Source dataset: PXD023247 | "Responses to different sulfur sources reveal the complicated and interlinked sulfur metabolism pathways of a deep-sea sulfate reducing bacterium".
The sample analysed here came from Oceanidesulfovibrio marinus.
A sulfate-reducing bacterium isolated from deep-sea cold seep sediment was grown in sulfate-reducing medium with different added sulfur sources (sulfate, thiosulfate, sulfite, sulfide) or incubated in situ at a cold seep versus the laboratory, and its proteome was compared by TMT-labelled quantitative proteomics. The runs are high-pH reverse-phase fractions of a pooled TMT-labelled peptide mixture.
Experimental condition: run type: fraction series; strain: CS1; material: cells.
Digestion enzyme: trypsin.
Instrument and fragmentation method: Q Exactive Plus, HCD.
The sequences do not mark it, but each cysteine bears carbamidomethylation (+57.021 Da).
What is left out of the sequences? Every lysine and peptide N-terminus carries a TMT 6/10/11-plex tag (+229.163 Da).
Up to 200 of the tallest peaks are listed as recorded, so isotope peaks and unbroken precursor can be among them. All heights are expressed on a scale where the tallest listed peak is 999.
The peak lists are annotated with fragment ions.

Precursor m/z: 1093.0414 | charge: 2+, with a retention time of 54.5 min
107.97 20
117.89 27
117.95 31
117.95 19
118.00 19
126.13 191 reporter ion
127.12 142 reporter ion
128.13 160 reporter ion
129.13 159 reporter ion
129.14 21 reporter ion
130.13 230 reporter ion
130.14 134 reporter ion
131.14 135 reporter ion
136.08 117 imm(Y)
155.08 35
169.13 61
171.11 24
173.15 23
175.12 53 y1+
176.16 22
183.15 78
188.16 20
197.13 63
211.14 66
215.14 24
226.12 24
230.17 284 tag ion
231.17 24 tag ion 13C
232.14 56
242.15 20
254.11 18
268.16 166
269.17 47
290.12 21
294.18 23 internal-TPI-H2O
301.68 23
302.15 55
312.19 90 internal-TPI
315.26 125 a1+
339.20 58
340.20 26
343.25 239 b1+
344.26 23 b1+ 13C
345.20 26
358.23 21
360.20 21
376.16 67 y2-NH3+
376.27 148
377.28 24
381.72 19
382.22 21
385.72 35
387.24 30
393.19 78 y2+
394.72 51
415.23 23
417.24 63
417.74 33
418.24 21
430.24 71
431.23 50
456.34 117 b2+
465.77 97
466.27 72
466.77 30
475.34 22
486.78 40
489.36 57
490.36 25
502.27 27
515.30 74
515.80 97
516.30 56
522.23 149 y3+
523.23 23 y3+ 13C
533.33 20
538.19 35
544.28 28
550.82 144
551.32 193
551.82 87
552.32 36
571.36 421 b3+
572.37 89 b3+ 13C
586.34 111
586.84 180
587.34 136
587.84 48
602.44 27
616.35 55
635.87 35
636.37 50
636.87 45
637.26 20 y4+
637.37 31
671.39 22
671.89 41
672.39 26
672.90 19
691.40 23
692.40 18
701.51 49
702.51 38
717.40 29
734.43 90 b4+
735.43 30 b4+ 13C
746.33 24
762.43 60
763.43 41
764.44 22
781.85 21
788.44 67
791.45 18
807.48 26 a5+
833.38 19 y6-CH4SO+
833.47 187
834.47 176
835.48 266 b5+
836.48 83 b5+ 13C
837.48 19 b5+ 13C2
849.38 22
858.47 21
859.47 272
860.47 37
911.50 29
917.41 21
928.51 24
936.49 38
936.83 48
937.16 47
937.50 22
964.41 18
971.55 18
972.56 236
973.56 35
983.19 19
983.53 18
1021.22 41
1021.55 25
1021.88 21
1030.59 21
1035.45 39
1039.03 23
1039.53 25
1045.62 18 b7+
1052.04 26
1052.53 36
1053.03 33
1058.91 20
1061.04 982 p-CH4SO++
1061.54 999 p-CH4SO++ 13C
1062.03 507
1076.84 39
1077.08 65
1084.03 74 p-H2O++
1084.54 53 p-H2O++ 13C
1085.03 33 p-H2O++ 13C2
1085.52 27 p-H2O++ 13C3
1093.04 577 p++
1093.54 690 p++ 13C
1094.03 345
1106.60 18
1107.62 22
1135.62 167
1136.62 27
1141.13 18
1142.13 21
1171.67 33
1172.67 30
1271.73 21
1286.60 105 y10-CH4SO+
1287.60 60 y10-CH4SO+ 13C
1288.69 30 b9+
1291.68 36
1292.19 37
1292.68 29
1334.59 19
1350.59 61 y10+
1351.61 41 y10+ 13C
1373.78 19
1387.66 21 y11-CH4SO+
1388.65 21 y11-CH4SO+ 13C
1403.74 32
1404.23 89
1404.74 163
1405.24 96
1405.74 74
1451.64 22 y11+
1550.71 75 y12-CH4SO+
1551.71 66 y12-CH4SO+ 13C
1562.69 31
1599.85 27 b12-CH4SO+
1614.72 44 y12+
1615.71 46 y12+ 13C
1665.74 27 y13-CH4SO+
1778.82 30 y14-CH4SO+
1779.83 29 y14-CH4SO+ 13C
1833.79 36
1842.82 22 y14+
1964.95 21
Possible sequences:
1. ILDYTPINEIM(ox)DEW(diox)R, 0.90
Calculated mass: 2184.0612 Da; Share of listed intensity explained: 50%; Cleavages seen: 11 of 14; Source protein: HD family phosphohydrolase (DQK91_03820, A0A6P1ZL16); Location: 186-200; Observed mass: 2184.068 Da; Stretches of unproven order: P6-I7, N8-E9, I10-M11